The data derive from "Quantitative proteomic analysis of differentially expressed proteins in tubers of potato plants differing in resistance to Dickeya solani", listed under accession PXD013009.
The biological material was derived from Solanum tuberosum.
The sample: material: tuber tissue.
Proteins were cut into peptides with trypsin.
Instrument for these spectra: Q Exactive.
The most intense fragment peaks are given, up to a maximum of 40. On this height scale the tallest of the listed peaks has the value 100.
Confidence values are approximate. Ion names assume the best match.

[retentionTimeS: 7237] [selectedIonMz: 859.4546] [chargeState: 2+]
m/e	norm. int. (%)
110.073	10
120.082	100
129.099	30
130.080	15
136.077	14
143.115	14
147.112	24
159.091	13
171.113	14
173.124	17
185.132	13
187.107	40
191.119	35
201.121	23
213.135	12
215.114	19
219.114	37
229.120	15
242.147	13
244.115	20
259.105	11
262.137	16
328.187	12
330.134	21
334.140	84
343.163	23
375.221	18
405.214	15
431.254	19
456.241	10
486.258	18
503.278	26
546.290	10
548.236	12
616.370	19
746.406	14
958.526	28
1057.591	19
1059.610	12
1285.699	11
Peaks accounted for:
- y1 +K, 147.112
- y2 +D, 262.137
- y3 +L, 375.221
- y4 +Q, 503.278
- y5 +I, 616.370
- y8 +DQV, 958.526
- y9 +V, 1057.591
- y11 +DL, 1285.699
- b2 +FA, 219.114
- b3 +D, 334.140
- b5 +VD, 548.236
- y4-NH3, 486.258
- a2, 191.119
- internal-DL, 229.120
- internal-VDL, 328.187
- internal-VDQ, 343.163
- imm F, 120.082
Peptide: FADVDLVDQVIQLDK 99%
Elemental formula: C77H124N18O26; Calculated mass: 1716.8934 Da; Mass error: +0.7 ppm; Backbone bonds with an ion: 11 of 14; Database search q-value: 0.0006; From protein: serine--tRNA ligase (KY290_002578, A0ABQ7WQG5); Protein positions: 26-40; Residues whose order the peaks leave open: F1-A2, D8-V10